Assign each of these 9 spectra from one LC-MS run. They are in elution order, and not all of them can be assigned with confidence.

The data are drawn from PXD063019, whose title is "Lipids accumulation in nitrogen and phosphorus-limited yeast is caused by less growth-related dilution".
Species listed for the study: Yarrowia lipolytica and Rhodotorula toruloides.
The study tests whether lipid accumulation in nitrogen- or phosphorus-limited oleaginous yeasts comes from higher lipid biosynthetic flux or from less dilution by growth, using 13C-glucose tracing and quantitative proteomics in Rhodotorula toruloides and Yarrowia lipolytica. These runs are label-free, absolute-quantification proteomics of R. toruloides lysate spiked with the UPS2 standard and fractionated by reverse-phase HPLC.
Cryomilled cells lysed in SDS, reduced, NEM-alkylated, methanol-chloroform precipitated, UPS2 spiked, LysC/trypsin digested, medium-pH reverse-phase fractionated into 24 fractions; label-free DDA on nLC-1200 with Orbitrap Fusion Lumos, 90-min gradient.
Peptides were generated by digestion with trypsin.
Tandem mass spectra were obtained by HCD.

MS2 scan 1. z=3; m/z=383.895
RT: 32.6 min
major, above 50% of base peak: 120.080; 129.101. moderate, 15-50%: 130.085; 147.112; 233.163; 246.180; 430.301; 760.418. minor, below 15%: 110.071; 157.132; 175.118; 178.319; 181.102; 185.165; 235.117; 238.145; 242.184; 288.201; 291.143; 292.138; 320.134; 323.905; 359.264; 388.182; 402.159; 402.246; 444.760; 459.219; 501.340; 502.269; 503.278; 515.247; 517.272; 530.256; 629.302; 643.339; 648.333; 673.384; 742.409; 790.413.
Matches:
* FIKSGDAAIVK selected as M+1 (confidence 99%)
Chemical formula: C53H89N13O15
Matched intensity: 72%
Order not shown by the fragments: F1-I2, G5-D6
Identified fragments: 120.08 immonium F, 129.10 y1-H2O, 130.09 y1-NH3, 147.11 y1, 233.16 a2, 242.18 internal IK, 246.18 y2, 359.26 y3, 388.18 internal KSGD, 430.30 y4, 444.76 y9++, 501.34 y5, 648.33 b6, 673.38 y7, 742.41 y8-H2O, 760.42 y8, 790.41 b8

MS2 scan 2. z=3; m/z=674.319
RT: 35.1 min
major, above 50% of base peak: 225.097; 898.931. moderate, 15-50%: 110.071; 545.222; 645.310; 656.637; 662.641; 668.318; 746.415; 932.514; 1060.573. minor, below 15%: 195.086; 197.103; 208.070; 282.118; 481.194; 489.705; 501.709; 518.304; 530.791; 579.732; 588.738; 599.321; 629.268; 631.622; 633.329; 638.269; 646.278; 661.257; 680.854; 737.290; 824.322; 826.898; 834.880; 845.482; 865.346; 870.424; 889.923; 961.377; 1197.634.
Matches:
* SHGSYEYHQSVIDNTRK (confidence 99%)
Chemical formula: C86H129N27O30
Matched intensity: 82%
Order not shown by the fragments: Y5-E6, N14-K17
Identified fragments: 110.07 immonium H, 195.09 internal HG, 197.10 a2, 225.10 b2, 282.12 b3, 481.19 b8++, 518.30 y4, 530.79 y9++, 545.22 b9++, 579.73 b10-H2O++, 588.74 b10++, 599.32 y10++, 629.27 b11-H2O++, 633.33 y5, 638.27 b11++, 645.31 y16+++, 661.26 b6, 668.32 precursor-H2O+++, 680.85 y11++, 746.42 y6, 824.32 b7, 826.90 y13++, 845.48 y7, 870.42 y14++, 889.92 y15-H2O++, 898.93 y15++, 932.51 y8, 961.38 b8, 1060.57 y9, 1197.63 y10

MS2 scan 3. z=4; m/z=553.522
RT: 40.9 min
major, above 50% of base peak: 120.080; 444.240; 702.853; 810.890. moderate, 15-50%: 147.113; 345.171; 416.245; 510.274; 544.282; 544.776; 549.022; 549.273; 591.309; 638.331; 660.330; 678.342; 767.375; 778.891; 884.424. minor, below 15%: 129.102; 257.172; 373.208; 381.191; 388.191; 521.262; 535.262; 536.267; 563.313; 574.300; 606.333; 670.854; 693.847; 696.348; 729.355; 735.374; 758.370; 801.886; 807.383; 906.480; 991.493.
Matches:
* RGMVFSEEQRPGT(-h2o)PM(ox)YTVK (confidence 75%)
* RGMVFSEEQRPGTPM(ox)YT(-h2o)VK (confidence 10%)
The site of the modification is ambiguous.
Identified fragments for the leading candidate: 120.08 immonium F, 129.10 y1-H2O, 147.11 y1, 345.17 b3, 416.25 a4, 444.24 b4, 549.02 precursor-H2O++++, 549.27 precursor-NH3++++, 563.31 a5, 574.30 y10++, 591.31 b5, 606.33 y11-CH4SO++, 638.33 y11++, 660.33 b6-H2O, 670.85 y12-CH4SO++, 678.34 b6, 693.85 y12-H2O++, 702.85 y12++, 729.36 b13++, 735.37 y13-CH4SO++, 758.37 y13-H2O++, 767.38 y13++, 778.89 y14-CH4SO++, 801.89 y14-H2O++, 807.38 b7, 810.89 y14++, 884.42 y15++, 991.49 y9

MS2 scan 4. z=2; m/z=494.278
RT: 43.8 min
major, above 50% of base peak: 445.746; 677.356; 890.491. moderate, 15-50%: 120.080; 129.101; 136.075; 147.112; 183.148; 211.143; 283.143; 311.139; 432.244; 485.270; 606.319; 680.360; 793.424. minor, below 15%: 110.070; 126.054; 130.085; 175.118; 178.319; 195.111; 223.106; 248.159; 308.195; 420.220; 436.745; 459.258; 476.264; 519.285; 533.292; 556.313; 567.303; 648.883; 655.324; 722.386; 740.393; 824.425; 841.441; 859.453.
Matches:
* PPLFTPSTK (confidence 99%)
Chemical formula: C47H74N10O13
Matched intensity: 58%
Order not shown by the fragments: P6-S7
Identified fragments: 120.08 immonium F, 129.10 y1-H2O, 130.09 y1-NH3, 147.11 y1, 183.15 internal PL-CO, 195.11 b2, 211.14 internal PL, 248.16 y2, 308.20 b3, 432.24 y4, 436.75 y8-H2O++, 445.75 y8++, 459.26 internal PLFT, 485.27 precursor-H2O++, 533.29 y5, 556.31 b5, 680.36 y6, 722.39 b7-H2O, 740.39 b7, 841.44 b8, 890.49 y8

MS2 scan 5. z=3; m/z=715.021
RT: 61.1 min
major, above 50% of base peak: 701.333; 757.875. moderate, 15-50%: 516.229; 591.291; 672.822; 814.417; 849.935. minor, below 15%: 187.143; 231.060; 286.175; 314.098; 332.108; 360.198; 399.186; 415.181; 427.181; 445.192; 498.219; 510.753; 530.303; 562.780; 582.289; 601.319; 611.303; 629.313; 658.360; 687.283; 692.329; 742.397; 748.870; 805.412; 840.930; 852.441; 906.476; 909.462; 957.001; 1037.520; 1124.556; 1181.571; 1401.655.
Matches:
* N(deam)DTLALIGYGSQGHGQGLNAR (confidence 99%)
Chemical formula: C90H143N29O32
Matched intensity: 98%
Order not shown by the fragments: N1-D2, H14-G15, G17-L18, N19-R21
Identified fragments: 231.06 b2, 286.18 internal TLA, 314.10 b3-H2O, 332.11 b3, 360.20 y3, 427.18 b4-H2O, 445.19 b4, 498.22 b5-H2O, 510.75 y10-NH3++, 516.23 b5, 530.30 y5, 562.78 y11++, 582.29 y12-H2O++, 591.29 y12++, 601.32 a6, 611.30 b6-H2O, 629.31 b6, 658.36 y6, 672.82 y13++, 692.33 y14-H2O++, 701.33 y14++, 742.40 b7, 748.87 y15-H2O++, 757.88 y15++, 805.41 y16-H2O++, 814.42 y16++, 840.93 y17-H2O++, 849.94 y17++, 852.44 y8, 906.48 y18++, 909.46 y9, 957.00 y19++, 1037.52 y10, 1124.56 y11, 1181.57 y12, 1401.66 y14

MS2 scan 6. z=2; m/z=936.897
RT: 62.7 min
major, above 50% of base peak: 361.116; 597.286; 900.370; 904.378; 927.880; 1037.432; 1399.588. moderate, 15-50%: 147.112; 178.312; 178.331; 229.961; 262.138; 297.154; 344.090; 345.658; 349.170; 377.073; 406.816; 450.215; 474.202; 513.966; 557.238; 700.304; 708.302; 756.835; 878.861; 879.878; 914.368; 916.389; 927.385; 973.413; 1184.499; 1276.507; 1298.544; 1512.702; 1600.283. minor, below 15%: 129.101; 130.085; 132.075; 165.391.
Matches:
* NC(nem)LTNFH(ox)GMDFTSDK selected as M+2 (confidence 95%)
Chemical formula: C79H115N21O28S2
Matched intensity: 35%
From protein: Small ribosomal subunit protein eS1 (RPS1, A0A511K9V3)
Order not shown by the fragments: C2-L3, N5-H7, G8-D10
Identified fragments: 129.10 y1-H2O, 130.09 y1-NH3, 147.11 y1, 262.14 y2, 349.17 y3, 450.22 y4, 557.24 b4, 597.29 y5, 708.30 y12++, 878.86 y14++, 900.37 y8, 927.39 precursor-NH3++, 927.88 precursor-NH3++ 13C

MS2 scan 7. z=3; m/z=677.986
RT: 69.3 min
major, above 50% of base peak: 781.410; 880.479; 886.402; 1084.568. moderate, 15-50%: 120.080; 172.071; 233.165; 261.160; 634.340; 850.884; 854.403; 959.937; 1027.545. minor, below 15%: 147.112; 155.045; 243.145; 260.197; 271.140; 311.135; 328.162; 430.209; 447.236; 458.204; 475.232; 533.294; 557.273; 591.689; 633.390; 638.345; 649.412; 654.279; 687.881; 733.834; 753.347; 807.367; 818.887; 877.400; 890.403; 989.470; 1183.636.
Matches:
* IFASFNDTFVHVTDM(ox)SGK (confidence 99%)
Chemical formula: C91H134N22O29S
Matched intensity: 39%
Order not shown by the fragments: N6-F9, T13-G17
Identified fragments: 120.08 immonium F, 147.11 y1, 233.17 a2, 261.16 b2, 654.28 y6, 733.83 y13++, 753.35 y7, 807.37 y14++, 818.89 y15-CH4SO++, 850.88 y15++, 854.40 y16-CH4SO++, 877.40 y16-H2O++, 886.40 y16++, 890.40 y8, 959.94 y17++, 989.47 y9

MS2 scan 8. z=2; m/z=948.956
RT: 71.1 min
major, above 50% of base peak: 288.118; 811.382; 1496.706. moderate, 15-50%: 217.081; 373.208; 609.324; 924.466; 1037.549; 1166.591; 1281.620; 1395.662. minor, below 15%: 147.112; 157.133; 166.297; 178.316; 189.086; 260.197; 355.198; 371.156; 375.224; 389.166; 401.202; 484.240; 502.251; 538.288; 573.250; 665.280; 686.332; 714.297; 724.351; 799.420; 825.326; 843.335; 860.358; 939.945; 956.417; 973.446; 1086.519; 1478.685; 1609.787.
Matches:
* TDAITNDELISDAYDLK (confidence 99%)
Chemical formula: C81H129N19O33
Matched intensity: 91%
Order not shown by the fragments: T1-D2
Identified fragments: 147.11 y1, 189.09 a2, 217.08 b2, 260.20 y2, 288.12 b3, 373.21 a4, 375.22 y3, 401.20 b4, 484.24 b5-H2O, 502.25 b5, 538.29 y4, 609.32 y5, 714.30 b7-NH3, 724.35 y6, 811.38 y7, 843.34 b8-NH3, 860.36 b8, 924.47 y8, 939.95 precursor-H2O++, 956.42 b9-NH3, 973.45 b9, 1037.55 y9, 1086.52 b10, 1166.59 y10, 1281.62 y11, 1395.66 y12, 1496.71 y13, 1609.79 y14

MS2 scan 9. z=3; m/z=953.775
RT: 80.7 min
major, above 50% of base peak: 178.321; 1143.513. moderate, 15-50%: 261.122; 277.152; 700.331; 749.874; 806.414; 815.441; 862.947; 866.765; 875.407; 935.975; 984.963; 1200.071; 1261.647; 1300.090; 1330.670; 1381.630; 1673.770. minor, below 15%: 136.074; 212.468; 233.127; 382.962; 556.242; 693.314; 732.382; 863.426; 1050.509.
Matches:
* PYAELWMGTHPSC(nem)PSTLMATGQDLK (confidence 90%)
Chemical formula: C126H191N31O39S3
Matched intensity: 42%
Order not shown by the fragments: A3-E4, W6-M7, G8-H10, P11-C13, P14-L17, A19-K25
Identified fragments: 136.07 immonium Y, 233.13 a2, 261.12 b2, 732.38 y7, 863.43 y8, 984.96 y18++, 1143.51 y20++, 1200.07 y21++, 1261.65 y12, 1300.09 y23++, 1381.63 y24++, 1673.77 y15